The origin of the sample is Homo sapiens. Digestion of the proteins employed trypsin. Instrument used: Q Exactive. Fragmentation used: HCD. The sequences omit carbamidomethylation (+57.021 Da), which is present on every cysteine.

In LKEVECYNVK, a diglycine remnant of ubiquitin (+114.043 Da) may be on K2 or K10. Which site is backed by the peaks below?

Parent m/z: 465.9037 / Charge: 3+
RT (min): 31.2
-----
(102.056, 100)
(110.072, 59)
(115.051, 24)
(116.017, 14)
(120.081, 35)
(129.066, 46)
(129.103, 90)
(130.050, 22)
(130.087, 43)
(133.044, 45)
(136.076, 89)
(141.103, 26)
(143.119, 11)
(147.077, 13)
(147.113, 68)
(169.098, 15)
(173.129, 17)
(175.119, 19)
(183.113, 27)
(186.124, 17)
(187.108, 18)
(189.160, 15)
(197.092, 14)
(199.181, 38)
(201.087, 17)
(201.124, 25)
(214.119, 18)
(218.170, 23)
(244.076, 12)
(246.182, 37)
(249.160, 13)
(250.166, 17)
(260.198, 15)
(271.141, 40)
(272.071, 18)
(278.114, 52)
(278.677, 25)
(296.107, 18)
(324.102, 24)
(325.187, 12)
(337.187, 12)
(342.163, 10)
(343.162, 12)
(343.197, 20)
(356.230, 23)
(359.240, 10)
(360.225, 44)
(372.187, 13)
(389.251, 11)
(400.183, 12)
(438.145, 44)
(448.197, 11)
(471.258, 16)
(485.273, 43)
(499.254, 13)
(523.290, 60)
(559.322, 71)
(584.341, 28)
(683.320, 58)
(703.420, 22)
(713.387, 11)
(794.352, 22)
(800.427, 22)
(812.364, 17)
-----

Checked against y1+ at 147.113, y4+ at 523.290 and y5+ at 683.320: K2 fits, no fit for K10. The location is K2: LK(+114.04)EVECYNVK.

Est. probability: 0.99
Explained peaks: 102.056 imm E, 129.103 y1-H2O+, 136.076 imm Y, 147.113 y1+, 523.290 y4+, 683.320 y5+, 133.044 imm C(cam), 360.225 y3+, 438.145 internal CYN, 130.087 y1-NH3+, 485.273 b3+, 246.182 y2+, 584.341 b4+, 356.230 b2+, 794.352 y6-H2O+, 343.197 y3-NH3+, 812.364 y6+, 471.258 internal K(+114.04)EV, 713.387 b5+, 342.163 y5++